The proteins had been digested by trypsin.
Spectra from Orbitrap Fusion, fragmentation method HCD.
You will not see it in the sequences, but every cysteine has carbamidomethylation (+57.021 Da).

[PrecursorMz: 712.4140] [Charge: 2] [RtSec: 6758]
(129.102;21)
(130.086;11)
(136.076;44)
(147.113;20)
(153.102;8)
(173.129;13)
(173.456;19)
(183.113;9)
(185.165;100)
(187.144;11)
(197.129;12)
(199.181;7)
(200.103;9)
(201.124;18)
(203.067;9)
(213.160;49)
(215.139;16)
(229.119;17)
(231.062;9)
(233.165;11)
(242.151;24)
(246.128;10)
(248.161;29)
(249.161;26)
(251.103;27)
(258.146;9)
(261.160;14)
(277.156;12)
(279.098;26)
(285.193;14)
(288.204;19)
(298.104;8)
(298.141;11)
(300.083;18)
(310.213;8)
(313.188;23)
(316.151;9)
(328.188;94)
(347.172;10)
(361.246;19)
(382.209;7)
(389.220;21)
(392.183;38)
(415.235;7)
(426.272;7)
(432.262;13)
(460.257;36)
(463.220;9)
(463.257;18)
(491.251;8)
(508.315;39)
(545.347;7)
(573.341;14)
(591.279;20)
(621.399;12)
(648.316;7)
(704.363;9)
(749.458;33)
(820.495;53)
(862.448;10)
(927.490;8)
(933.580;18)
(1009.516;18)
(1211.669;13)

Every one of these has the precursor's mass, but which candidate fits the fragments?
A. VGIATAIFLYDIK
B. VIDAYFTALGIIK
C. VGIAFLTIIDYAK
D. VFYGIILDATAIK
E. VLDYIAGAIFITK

E, that is, VLDYIAGAIFITK. Matched b and y fragment ions: 1 for A, 4 for B, 1 for C, 1 for D and 12 for E.

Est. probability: 99%
Peaks accounted for:
147.113 y1
248.161 y2
361.246 y3
508.315 y4
621.399 y5
749.458 y7
820.495 y8
933.580 y9
1211.669 y11
213.160 b2
328.188 b3
491.251 b4
129.102 y1-H2O
130.086 y1-NH3
185.165 a2
463.257 a4
187.144 IT-CO internal
197.129 IT-H2O internal
200.103 AGA internal
201.124 LD-CO internal
215.139 IT internal
229.119 LD internal
233.165 IF-CO internal
242.151 IAG internal
249.161 YI-CO internal
251.103 DY-CO internal
261.160 IF internal
277.156 YI internal
279.098 DY internal
313.188 IAGA internal
389.220 GAIF internal
392.183 LDY internal
463.220 DYIA internal
136.076 immonium Y